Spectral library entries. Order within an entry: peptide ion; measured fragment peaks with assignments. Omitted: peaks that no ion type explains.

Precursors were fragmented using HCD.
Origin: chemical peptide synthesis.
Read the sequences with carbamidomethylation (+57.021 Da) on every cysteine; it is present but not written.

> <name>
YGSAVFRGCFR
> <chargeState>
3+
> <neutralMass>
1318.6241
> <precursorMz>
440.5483
|m/z|norm. int.|Annotation|
|---:|---:|---:|
|136.076|34|imm Y|
|193.097|3|a2|
|221.092|9|b2|
|308.123|2|b3|
|421.708|5|y6^2|
|434.546|19|prec-H2O^3|
|434.876|21|prec-NH3^3|
|471.242|9|y7^2|
|506.761|12|y8^2|
|550.277|49|y9^2|
|569.782|9|y10-H2O^2|
|578.787|100|y10^2|
Conf.: 99%

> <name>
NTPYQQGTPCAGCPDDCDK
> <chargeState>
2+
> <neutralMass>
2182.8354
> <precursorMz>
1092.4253
|m/z|norm. int.|Annotation|
|---:|---:|---:|
|188.104|9|a2|
|389.183|24|int(PYQ)|
|422.170|13|y3|
|517.237|13|int(PYQQ)|
|537.191|9|y4|
|675.307|13|int(PYQQGT)|
|714.318|12|b6-H2O|
|749.277|48|y6|
|872.375|15|b8-H2O|
|873.378|23|b8-NH3|
|890.400|24|b8|
|909.312|10|y7|
|966.325|23|y8|
|975.865|11|y17-H2O^2|
|976.366|19|y17-NH3^2|
|984.884|100|y17^2|
|1037.362|15|y9|
|1083.426|26|prec-H2O^2|
|1294.445|89|y11|
|1452.495|36|y13|
Conf.: 99%

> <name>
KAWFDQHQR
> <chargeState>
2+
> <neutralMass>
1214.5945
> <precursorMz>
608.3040
|m/z|norm. int.|Annotation|
|---:|---:|---:|
|101.071|2|imm Q|
|101.107|9|a1|
|110.070|14|imm H|
|112.086|5|imm R-NH3|
|120.080|9|imm F|
|157.107|2|y1-H2O|
|159.091|33|imm W|
|175.119|34|y1|
|182.128|14|b2-H2O|
|183.112|10|b2-NH3|
|200.139|14|b2|
|230.128|7|int(AW-CO)|
|258.123|14|int(AW)|
|266.123|13|int(QH)|
|286.149|7|y2-NH3|
|303.178|23|y2|
|368.208|6|b3-H2O|
|369.192|6|b3-NH3|
|386.218|11|b3|
|405.194|4|int(AWF)|
|415.700|7|y6^2|
|423.209|12|y3-NH3|
|440.235|24|y3|
|449.180|6|int(WFD)|
|500.224|35|y7-NH3^2|
|508.736|7|y7^2|
|550.280|12|y4-H2O|
|551.267|15|y4-NH3|
|568.294|100|y4|
|599.796|6|prec-NH3^2|
|666.299|10|y5-NH3|
|683.324|55|y5|
|813.366|13|y6-NH3|
|830.388|96|y6|
|999.444|11|y7-NH3|
|1016.469|83|y7|
|1070.485|10|y8-NH3|
|1087.505|78|y8|
Conf.: 99%

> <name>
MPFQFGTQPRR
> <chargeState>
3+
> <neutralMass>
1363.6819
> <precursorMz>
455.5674
|m/z|norm. int.|Annotation|
|---:|---:|---:|
|120.081|3|imm F|
|175.119|2|y1|
|201.106|4|a2|
|217.133|3|int(PF-CO)|
|229.100|2|b2|
|245.128|2|int(PF)|
|276.134|1|int(FQ)|
|357.704|4|y6^2|
|373.187|2|int(PFQ)|
|376.169|3|b3|
|379.536|2|y9^3|
|411.245|1|y3-NH3|
|411.888|75|y10^3|
|431.238|16|y7^2|
|486.261|1|y8-H2O^2|
|486.755|3|y8-NH3^2|
|495.267|22|y8^2|
|568.801|50|y9^2|
|608.816|3|y10-NH3^2|
|617.328|100|y10^2|
Conf.: 99%